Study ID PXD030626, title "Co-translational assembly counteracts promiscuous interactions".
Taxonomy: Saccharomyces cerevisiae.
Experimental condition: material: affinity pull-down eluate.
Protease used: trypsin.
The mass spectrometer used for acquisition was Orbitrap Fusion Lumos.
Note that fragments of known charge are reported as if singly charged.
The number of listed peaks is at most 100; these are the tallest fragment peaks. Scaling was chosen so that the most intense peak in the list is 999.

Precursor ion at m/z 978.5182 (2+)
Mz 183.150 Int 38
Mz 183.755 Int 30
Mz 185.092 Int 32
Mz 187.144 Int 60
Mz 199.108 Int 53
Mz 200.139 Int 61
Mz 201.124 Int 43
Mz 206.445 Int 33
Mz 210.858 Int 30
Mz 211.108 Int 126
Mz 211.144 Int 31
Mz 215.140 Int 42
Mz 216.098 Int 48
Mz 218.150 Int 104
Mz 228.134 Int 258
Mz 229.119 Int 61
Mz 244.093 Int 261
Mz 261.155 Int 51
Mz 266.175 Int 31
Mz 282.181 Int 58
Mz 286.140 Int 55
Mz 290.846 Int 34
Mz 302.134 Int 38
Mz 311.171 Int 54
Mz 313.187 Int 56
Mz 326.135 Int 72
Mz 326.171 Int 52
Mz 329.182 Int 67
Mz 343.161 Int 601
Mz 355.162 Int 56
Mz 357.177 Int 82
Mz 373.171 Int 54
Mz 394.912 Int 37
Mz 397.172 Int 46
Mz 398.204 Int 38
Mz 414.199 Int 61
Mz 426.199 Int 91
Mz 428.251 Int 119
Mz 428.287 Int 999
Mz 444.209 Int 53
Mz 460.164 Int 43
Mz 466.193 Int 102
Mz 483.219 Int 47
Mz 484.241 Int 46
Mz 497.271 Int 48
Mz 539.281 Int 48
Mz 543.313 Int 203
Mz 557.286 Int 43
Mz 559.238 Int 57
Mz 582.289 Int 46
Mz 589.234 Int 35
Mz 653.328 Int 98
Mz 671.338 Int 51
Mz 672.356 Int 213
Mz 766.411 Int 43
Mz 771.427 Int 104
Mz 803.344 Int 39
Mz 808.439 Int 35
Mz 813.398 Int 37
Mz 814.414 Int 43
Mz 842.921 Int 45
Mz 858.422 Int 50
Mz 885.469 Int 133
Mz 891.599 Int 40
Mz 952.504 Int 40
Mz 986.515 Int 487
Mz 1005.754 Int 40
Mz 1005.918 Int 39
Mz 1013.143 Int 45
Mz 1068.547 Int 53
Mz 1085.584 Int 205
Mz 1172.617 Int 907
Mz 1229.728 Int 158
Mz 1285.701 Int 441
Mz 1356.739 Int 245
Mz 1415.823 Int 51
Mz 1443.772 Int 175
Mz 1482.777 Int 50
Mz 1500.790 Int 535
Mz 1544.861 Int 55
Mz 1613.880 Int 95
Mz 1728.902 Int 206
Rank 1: VQDLGSAISVTNVEDPLAK (secure, 99%)
Modified residues: none
Bond coverage: 15 of 18
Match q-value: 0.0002
Species: Saccharomyces cerevisiae
Observed mass: 1955.022 Da
Assignments:
| m/z | ion |
|---|---|
| 218.150 | y2 |
| 428.287 | y4 |
| 543.313 | y5 |
| 672.356 | y6 |
| 771.427 | y7 |
| 885.469 | y8 |
| 986.515 | y9 |
| 1085.584 | y10 |
| 1172.617 | y11 |
| 1285.701 | y12 |
| 1356.739 | y13 |
| 1443.772 | y14 |
| 1500.790 | y15 |
| 1613.880 | y16 |
| 1728.902 | y17 |
| 228.134 | b2 |
| 343.161 | b3 |
| 671.338 | b7 |
| 201.124 | y2-NH3 |
| 1482.777 | y15-H2O |
| 211.108 | b2-NH3 |
| 326.135 | b3-NH3 |
| 582.289 | b6-H2O |
| 653.328 | b7-H2O |
| 766.411 | b8-H2O |
| 952.504 | b10-H2O |
| 200.139 | a2 |
| 183.150 | int. PL-CO |
| 211.144 | int. PL |
| 216.098 | int. TN |
| 229.119 | int. DL |
| 244.093 | int. QD |
| 282.181 | int. PLA |
| 286.140 | int. DLG |
| 326.171 | int. DPL |
| 329.182 | int. LGSA |
| 357.177 | int. QDL |
| 373.171 | int. DLGS |
| 414.199 | int. QDLG |
| 444.209 | int. TNVE |